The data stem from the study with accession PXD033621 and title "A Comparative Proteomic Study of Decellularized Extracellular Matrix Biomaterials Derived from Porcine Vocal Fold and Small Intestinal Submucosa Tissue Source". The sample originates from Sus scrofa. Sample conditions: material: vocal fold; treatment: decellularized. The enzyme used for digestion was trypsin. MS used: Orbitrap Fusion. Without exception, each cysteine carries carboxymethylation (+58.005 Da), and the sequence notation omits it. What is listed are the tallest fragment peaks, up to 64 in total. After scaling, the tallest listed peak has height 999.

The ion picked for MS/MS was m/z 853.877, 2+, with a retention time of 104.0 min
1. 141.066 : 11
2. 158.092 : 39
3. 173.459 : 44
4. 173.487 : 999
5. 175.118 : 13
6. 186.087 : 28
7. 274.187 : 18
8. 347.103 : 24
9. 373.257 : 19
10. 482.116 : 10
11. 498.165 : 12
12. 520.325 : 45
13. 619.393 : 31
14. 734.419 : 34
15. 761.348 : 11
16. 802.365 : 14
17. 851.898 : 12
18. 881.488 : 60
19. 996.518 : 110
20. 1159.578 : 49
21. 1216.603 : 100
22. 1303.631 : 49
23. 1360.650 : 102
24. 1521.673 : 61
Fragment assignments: 175.118 = y1, 274.187 = y2, 373.257 = y3, 520.325 = y4, 619.393 = y5, 734.419 = y6, 881.488 = y7, 996.518 = y8, 1159.578 = y9, 1216.603 = y10, 1303.631 = y11, 1360.650 = y12, 1521.673 = y13, 186.087 = b2, 347.103 = b3, 158.092 = a2
Possible identities:
- NACGSGYDFDVFVVR (very strong)
PTMs: only the fixed ones
Monoisotopic mass: 1705.7406 Da
Bond coverage: 13 of 14
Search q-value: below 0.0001
Observed mass: 1705.739 Da